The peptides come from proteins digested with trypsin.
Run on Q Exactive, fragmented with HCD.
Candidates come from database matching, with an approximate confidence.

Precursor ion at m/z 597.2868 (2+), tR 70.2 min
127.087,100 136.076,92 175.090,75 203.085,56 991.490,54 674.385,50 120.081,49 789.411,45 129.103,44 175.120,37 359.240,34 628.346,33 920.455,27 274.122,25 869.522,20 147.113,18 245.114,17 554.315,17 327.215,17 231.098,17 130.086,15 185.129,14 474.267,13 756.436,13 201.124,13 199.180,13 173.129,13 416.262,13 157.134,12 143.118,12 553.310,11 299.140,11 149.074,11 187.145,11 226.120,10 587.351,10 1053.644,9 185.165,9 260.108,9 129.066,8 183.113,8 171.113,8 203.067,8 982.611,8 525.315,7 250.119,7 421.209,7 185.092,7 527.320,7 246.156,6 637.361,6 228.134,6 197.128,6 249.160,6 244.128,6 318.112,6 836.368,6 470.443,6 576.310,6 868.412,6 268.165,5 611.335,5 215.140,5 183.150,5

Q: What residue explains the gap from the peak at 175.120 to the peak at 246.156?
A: Gap 71.036: alanine (A), residue mass 71.037.

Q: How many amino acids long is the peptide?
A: Length: 11 residues.

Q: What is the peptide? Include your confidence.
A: AMAMDSLDIAR, probability 99%

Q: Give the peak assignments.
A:
175.09: a2
203.09: b2
991.49: y9
674.39: y6
789.41: y7
175.12: y1
359.24: y3
920.46: y8
274.12: b3
474.27: y4
587.35: y5
246.16: y2
318.11: AMD internal